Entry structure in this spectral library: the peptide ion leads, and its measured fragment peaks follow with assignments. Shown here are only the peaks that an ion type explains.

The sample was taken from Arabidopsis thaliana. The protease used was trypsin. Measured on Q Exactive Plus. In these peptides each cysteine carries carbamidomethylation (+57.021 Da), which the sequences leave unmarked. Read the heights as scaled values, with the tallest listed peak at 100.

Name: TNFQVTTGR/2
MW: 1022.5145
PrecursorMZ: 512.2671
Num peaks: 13
72.081 77 imm V
74.061 90 a1+
84.045 63 imm Q-NH3
87.056 25 imm N
101.071 49 imm Q
112.087 17 imm R-NH3
120.081 100 imm F
158.092 23 y1-NH3+
175.119 83 y1+
216.099 85 b2+
363.167 21 b3+
434.236 29 y4+
533.304 31 y5+
Certainty: 0.99

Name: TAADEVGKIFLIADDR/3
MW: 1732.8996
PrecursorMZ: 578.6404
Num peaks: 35
120.081 53 imm F
145.097 100 a2+
155.081 7 b2-H2O+
173.092 73 b2+
175.119 38 y1+
186.124 25 internal-GK
187.072 13 internal-AD
201.124 7 internal-EV-CO
217.082 10 internal-DE-CO
229.118 5 internal-EV
233.165 6 internal-IF-CO
244.129 6 b3+
245.077 12 internal-DE
258.108 7 internal-AAD
261.159 6 internal-IF
285.191 5 internal-VGK
290.146 56 y2+
316.114 22 internal-ADE
359.156 6 b4+
405.173 8 y3+
476.210 43 y4+
574.329 7 y10++
589.294 47 y5+
623.861 5 y11++
679.378 5 y12-H2O++
702.379 32 y6+
745.897 8 y13++
781.412 22 y14++
816.931 6 y15++
849.448 46 y7+
885.465 12 b9+
962.532 34 y8+
1032.533 7 b10+
1090.629 6 y9+
1147.647 23 y10+
Certainty: 0.99